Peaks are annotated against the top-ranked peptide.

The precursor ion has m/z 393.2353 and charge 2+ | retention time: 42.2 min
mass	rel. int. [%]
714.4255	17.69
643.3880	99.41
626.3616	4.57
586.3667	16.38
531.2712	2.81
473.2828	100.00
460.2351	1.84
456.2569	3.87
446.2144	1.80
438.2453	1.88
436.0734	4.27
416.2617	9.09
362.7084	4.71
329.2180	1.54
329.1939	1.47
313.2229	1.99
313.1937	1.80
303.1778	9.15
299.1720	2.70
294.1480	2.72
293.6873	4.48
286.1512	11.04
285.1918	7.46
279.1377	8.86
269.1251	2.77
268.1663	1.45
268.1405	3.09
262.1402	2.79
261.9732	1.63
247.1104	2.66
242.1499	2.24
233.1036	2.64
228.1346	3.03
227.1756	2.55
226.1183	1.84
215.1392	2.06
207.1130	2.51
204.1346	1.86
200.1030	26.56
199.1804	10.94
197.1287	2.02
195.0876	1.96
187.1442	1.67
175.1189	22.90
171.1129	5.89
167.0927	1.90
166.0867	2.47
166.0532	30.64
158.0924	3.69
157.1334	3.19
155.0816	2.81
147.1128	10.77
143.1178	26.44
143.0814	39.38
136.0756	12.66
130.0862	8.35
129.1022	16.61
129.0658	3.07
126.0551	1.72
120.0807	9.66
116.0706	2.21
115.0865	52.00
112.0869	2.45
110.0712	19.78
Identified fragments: y1+ +R at 175.1189, y2+ +Q at 303.1778, y3+ +I at 416.2617, y4+ +G at 473.2828, y5+ +L at 586.3667, y5++ at 293.6873, y6+ +G at 643.3880, y7+ +A at 714.4255, b2+ +AA at 143.0814, b3+ +G at 200.1030, y1-NH3+ at 158.0924, y2-NH3+ at 286.1512, y4-NH3+ at 456.2569, y6-NH3+ at 626.3616, a2+ at 115.0865, int(AG) at 129.0658, int(GL-CO) at 143.1178, int(GL) at 171.1129, int(GLG) at 228.1346, int(IQ) at 242.1499, int(GIQ) at 299.1720, Imm-R-NH3 at 112.0869
Suggested sequence: AAGLGIQR
Conf.: 99%
PTMs: none | Chemical formula: C33H60N12O10 | Calculated monoisotopic mass: 784.4555 Da | Precursor mass error: +0.6 ppm | Intensity explained: 69% | Backbone bonds with an ion: 7 of 7 | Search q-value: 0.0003 | Source protein: Methionine synthase (metH, A0A857DLU9) | Neutral mass: 784.456 Da

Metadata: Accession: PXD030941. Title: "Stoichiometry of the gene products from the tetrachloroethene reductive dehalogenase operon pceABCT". Taxon: Dehalobacter restrictus. Cleaved with trypsin. For these measurements the instrument was Orbitrap Exploris 480 and fragmentation was done by HCD.